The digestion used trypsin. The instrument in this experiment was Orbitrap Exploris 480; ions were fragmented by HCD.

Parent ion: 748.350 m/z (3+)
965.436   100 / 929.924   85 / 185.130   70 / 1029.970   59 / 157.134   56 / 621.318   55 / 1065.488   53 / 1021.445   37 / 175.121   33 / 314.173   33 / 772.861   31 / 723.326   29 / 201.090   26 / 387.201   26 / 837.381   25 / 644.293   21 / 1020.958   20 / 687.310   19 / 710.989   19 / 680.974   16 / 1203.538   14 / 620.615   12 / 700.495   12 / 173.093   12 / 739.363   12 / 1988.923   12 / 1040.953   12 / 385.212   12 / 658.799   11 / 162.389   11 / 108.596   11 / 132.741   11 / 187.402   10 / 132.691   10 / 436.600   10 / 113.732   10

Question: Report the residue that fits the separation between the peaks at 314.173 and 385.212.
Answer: Spacing 71.039 -> alanine (A), residue mass 71.037.

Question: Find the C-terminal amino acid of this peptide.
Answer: Residue: arginine (R).

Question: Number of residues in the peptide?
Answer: 20 residues.

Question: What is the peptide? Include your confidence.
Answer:
1. IAEAGQEVENHGYSHPHPDR, 0.99

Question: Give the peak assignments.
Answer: 965.436 = y17^2, 929.924 = y16^2, 185.130 = b2, 1029.970 = y18^2, 157.134 = a2, 621.318 = y5, 1065.488 = y9, 1021.445 = y18-17^2, 175.121 = y1, 314.173 = b3, 772.861 = y13^2, 723.326 = y12^2, 201.090 = AE internal, 387.201 = y3, 837.381 = y14^2, 1020.958 = y18-18^2, 173.093 = AE-28 internal, 385.212 = b4, 658.799 = y11^2

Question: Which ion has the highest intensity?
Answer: The signal at m/z 965.436 corresponds to y17^2, namely the last 17 residues (AGQEVENHGYSHPHPDR), charge 2+.

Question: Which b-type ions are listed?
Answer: b2, b3 and b4.

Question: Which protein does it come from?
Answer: Glycoside hydrolase/deacetylase, beta/alpha-barrel (DEACI_0966, A0A8S0X0E3), residues 96 to 115.

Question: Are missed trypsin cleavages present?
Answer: Missed cleavages: none.